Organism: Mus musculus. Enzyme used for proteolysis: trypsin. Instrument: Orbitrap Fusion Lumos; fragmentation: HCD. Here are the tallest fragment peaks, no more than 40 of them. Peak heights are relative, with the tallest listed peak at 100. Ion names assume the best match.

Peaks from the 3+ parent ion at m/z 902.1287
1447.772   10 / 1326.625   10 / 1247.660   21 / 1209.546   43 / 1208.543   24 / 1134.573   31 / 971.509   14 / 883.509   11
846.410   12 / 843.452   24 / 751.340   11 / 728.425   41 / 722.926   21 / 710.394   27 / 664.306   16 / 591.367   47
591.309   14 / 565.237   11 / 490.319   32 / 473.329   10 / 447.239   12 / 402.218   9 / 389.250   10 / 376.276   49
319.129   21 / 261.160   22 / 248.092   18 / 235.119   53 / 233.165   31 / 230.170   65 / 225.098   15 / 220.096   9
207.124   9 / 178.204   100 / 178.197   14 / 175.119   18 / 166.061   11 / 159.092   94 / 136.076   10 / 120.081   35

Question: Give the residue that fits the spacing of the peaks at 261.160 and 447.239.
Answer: With a residue mass of 186.079, tryptophan (W) matches the gap of 186.079.

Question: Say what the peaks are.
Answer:
- 376.276: y1 +K[TMT6plex]
- 490.319: y2 +N
- 591.367: y3 +T
- 728.425: y4 +H
- 843.452: y5 +D
- 971.509: y6 +Q
- 1134.573: y7 +Y
- 1247.660: y8 +I
- 1447.772: y10 +SI
- 261.160: b2 +FL
- 447.239: b3 +W
- 1326.625: b11-H2O
- 664.306: b11-NH3++
- 233.165: a2
- 207.124: int(PH-CO)
- 225.098: int(HS)
- 235.119: int(PH)
- 565.237: int(PHSEN)
- 120.081: imm F
- 136.076: imm Y
- 159.092: imm W
- 230.170: whole tag

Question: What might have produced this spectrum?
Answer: FLWFPHSENVSIIYQDHTNK[TMT6plex] (99%)

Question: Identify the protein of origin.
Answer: L-gulonolactone oxidase (Gulo, P58710), residues 218 to 237.

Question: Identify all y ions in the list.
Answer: y1, y2, y3, y4, y5, y6, y7, y8 and y10.

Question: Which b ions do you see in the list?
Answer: b2 and b3.

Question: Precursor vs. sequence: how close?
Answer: The calculated value is m/z 902.1289, and the resulting error is -0.2 ppm.